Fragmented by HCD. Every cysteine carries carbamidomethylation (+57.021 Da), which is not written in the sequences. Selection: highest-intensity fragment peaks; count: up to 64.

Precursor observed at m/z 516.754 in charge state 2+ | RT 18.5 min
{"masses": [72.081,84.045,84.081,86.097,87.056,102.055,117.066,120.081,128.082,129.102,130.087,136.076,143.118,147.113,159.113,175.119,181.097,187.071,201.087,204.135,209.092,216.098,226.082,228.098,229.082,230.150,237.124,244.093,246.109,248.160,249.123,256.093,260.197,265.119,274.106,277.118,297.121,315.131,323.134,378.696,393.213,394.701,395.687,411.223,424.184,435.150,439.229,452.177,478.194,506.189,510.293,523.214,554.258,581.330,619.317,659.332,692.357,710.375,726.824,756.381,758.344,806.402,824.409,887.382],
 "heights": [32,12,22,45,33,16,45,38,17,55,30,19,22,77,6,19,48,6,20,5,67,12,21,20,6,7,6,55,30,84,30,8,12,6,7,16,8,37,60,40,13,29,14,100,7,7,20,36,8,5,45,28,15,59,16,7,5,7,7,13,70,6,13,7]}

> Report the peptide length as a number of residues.
It contains 9 residues.

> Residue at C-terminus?
K, lysine.

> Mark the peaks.
72.08,immonium V
84.05,a1+
84.08,immonium K-NH3
87.06,immonium N
102.06,immonium E
129.10,y1-H2O+
130.09,y1-NH3+
136.08,immonium Y
147.11,y1+
181.10,a2+
201.09,internal EA
209.09,b2+
216.10,internal NE-CO
226.08,internal NE-H2O
230.15,y2-H2O+
237.12,internal YT-CO
244.09,internal NE
248.16,y2+
265.12,internal YT
297.12,internal NEA-H2O
315.13,internal NEA
323.13,b3+
393.21,y3-H2O+
411.22,y3+
424.18,a4+
435.15,b4-NH3+
452.18,b4+
506.19,b5-NH3+
510.29,y4+
523.21,b5+
581.33,y5+
692.36,y6-H2O+
710.38,y6+
806.40,y7-H2O+
824.41,y7+

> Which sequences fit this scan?
(pyro)-QPNEAVYTK, high

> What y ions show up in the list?
y1, y2, y3, y4, y5, y6 and y7.

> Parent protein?
Glucose-6-phosphate 1-dehydrogenase (G6PD, P11413), residues 395 to 403.

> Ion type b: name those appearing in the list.
b2, b3, b4 and b5.

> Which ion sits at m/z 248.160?
The ion y2+ gives the peak at m/z 248.160; it corresponds to the last 2 residues (TK), charge 1+.